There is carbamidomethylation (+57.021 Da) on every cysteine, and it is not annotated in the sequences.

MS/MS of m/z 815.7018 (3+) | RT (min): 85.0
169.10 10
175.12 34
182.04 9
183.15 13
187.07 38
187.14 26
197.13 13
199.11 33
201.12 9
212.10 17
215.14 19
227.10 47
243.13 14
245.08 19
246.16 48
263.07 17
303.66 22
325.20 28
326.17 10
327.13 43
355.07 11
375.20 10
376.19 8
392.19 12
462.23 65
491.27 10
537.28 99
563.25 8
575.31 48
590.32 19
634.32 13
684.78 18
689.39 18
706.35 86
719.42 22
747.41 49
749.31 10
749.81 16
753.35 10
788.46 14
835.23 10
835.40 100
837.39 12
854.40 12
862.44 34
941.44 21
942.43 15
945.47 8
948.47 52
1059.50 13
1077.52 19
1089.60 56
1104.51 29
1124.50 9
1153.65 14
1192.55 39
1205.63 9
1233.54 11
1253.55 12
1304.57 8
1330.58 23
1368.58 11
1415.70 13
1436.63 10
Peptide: PARPDPIDM[+15.9949]DEDELEMLSEAR 99%
Modifications: oxidation on M9 | Mass error: +0.0 ppm | Neutral mass: 2444.084 Da | Order taken from the database: P1-A2, P4-D5
What each peak is:
ion	m/z
b2	169.10
y1	175.12
internal LS	201.12
internal EL-28	215.14
internal EL	243.13
internal DE	245.08
y2	246.16
internal DM[+15.9949]	263.07
b3	325.20
internal DPI	326.17
y3	375.20
y4	462.23
b5	537.28
y5	575.31
b6	634.32
b12^2	684.78
y6	706.35
a7	719.42
b7	747.41
b13^2	749.31
b13^2 M+1	749.81
y7	835.40
b8	862.44
b9-64	945.47
y8	948.47
y9-18	1059.50
y9	1077.52
b10	1124.50
y10	1192.55
b11	1253.55
y11-17	1304.57
y12	1436.63

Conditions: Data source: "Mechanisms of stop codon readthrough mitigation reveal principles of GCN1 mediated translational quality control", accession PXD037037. Species in the dataset: Caenorhabditis elegans and Homo sapiens. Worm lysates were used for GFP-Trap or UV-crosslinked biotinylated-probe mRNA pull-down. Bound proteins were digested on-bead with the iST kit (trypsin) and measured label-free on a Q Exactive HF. Digestion of the proteins employed trypsin. How were the spectra acquired? On Q Exactive HF, using HCD.